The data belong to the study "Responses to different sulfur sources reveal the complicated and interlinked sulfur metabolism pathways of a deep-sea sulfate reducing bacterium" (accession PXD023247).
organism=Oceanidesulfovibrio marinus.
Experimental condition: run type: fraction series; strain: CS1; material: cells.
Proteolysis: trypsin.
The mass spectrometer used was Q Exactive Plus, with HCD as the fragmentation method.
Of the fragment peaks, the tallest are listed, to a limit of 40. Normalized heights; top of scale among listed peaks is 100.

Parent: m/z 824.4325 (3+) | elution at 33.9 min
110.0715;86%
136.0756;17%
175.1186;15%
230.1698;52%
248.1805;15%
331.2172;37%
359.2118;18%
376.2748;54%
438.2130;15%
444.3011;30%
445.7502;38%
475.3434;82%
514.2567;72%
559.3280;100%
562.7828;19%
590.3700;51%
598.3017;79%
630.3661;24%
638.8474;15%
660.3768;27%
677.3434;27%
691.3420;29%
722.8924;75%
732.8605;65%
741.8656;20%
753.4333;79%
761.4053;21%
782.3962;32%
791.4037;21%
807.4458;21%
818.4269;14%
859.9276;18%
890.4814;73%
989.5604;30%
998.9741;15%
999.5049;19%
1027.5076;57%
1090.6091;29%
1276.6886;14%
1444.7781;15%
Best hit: [TMT6plex]-EATVMEHPAWTVHYDVK[TMT6plex]
How sure: 0.99
Modified residues: a TMT 6/10/11-plex tag on the N-terminus and a TMT 6/10/11-plex tag on K17; Formula: C107[13C]8H173N25[15N]2O31S; Calculated monoisotopic mass: 2470.2721 Da; Explained intensity: 79%; Backbone bonds with an ion: 13 of 16; From protein: DUF4198 domain-containing protein (DQK91_11590, A0A6P1ZI31); Position in protein: 81-97; Organism: Oceanidesulfovibrio marinus; Precursor neutral mass: 2470.276 Da; Residues the ladder does not order: A2-V4, E6-H7
Assignments:
110.0715;86% [imm H]
136.0756;17% [imm Y]
175.1186;15% [n/a]
230.1698;52% [cleaved tag]
248.1805;15% [n/a]
331.2172;37% [a1+]
359.2118;18% [b1+]
376.2748;54% [y1+]
438.2130;15% [n/a]
444.3011;30% [n/a]
445.7502;38% [y5++]
475.3434;82% [y2+]
514.2567;72% [b7++]
559.3280;100% [n/a]
562.7828;19% [b8++]
590.3700;51% [y3+]
598.3017;79% [b9++]
630.3661;24% [b4+]
638.8474;15% [y8++]
660.3768;27% [n/a]
677.3434;27% [n/a]
691.3420;29% [b10++]
722.8924;75% [y10++]
732.8605;65% [b11-H2O++]
741.8656;20% [b11++]
753.4333;79% [y4+]
761.4053;21% [b5+]
782.3962;32% [b12-H2O++]
791.4037;21% [b12++]
807.4458;21% [n/a]
818.4269;14% [precursor-H2O+++]
859.9276;18% [b13++]
890.4814;73% [n/a]
989.5604;30% [y6+]
998.9741;15% [b15++]
999.5049;19% [a7+]
1027.5076;57% [b7+]
1090.6091;29% [y7+]
1276.6886;14% [y8+]
1444.7781;15% [y10+]